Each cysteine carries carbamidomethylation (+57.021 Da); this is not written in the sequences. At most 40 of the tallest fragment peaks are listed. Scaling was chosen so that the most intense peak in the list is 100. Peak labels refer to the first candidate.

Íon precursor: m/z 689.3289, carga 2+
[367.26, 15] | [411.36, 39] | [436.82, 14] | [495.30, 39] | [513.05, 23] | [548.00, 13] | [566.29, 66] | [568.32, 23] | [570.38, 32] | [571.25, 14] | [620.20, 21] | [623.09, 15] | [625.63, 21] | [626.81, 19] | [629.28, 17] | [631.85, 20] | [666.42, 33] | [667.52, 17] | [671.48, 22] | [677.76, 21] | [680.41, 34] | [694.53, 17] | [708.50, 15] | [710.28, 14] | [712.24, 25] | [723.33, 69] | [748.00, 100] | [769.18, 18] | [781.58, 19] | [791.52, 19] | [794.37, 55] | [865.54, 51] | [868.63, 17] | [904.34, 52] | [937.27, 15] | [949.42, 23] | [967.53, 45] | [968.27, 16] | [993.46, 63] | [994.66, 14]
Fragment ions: 411.36 y3 +S[Phospho]PK, 666.42 y6 +GVV, 723.33 y7 +G, 794.37 y8 +A, 865.54 y9 +A, 993.46 y11 +GA, 513.05 b8, 712.24 b11 +AAG, 769.18 b12 +G, 967.53 b14 +VV, 548.00 y14-H3PO4²⁺, 367.26 b6-H2O, 495.30 b8-H2O, 566.29 b9-H2O, 949.42 b14-H2O, 568.32 y6-H3PO4 or y13²⁺, 680.41 parent-H2O²⁺, 667.52 y6+i, 994.66 y11+i
Peptide: GGAGAAGAAAGGVVS[Phospho]PK - 99%
Elemental formula: C54H93N18O22P; Precursor mass error: -1.2 ppm; Stretches of unproven order: G1-A6, G7-A8, S15-K17

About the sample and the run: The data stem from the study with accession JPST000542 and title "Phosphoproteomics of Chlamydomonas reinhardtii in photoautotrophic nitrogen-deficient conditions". Sample details: organism: Chlamydomonas reinhardtii; material: cells; genotype: wild type; medium: photoautotrophic, nitrogen-deficient, air with 5% CO2. Proteolysis was carried out with trypsin. What were the spectra measured on? LTQ Orbitrap. The fragment scans are low resolution (about ±0.5 m/z).